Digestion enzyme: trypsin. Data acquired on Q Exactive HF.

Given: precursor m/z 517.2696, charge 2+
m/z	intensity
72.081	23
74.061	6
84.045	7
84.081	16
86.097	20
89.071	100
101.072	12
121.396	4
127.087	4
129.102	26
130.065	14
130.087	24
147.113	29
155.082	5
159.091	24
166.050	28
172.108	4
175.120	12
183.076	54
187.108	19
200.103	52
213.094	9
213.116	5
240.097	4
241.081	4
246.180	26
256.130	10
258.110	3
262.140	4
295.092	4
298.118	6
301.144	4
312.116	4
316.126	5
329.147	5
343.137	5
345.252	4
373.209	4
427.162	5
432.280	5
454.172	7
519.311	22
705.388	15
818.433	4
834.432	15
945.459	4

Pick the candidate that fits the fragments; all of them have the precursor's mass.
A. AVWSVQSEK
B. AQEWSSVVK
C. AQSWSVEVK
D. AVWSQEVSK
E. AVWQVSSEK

B, sequence AQEWSSVVK. b and y ions that find a matching peak: 1 for A, 9 for B, 4 for C, 1 for D and 1 for E.

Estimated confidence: secure, 99%
Assignments: 72.081: imm(V) | 84.045: imm(E-H2O) | 84.081: imm(K-NH3) | 101.072: imm(Q) | 129.102: y1-H2O+ | 130.087: y1-NH3+ | 147.113: y1+ | 159.091: imm(W) | 172.108: a2+ | 183.076: b2-NH3+ | 187.108: int SV | 200.103: b2+ | 240.097: int QE-H2O | 246.180: y2+ | 258.110: int QE | 298.118: int EW-H2O | 312.116: b3-NH3+ | 316.126: int EW | 329.147: b3+ | 345.252: y3+ | 373.209: int SSVV | 432.280: y4+ | 519.311: y5+ | 705.388: y6+ | 834.432: y7+ | 945.459: y8-NH3+